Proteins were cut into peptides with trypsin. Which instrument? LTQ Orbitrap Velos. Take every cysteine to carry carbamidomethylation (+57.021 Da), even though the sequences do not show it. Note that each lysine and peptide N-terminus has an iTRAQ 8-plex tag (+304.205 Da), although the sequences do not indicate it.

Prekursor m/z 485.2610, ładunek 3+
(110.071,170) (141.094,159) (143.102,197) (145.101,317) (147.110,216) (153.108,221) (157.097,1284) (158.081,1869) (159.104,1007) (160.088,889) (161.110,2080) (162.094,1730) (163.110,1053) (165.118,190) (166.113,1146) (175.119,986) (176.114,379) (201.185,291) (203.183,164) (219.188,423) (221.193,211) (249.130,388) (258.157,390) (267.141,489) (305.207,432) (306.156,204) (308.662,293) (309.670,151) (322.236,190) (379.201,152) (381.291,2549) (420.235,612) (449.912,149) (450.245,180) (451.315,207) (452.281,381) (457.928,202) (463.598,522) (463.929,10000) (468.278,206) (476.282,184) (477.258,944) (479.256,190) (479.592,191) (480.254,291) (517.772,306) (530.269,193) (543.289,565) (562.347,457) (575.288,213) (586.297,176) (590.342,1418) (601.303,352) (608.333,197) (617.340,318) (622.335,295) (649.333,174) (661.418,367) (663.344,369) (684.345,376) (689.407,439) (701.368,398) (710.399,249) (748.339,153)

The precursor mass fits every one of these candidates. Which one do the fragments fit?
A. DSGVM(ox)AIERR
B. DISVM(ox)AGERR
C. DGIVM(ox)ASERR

C

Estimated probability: 99%
Ion assignments:
ion	m/z
y2++	166.113
y1	175.119
y5++	309.670
b1	420.235
parent-CH4SO+++	463.929
b2	477.258
parent-H2O+++	479.256
parent-NH3+++	479.592
y8-H2O++	480.254
y9++	517.772
y4-NH3	530.269
a3	562.347
b3	590.342
y5-NH3	601.303
a4	661.418
b4	689.407
y6-CH4SO	701.368
y6-NH3	748.339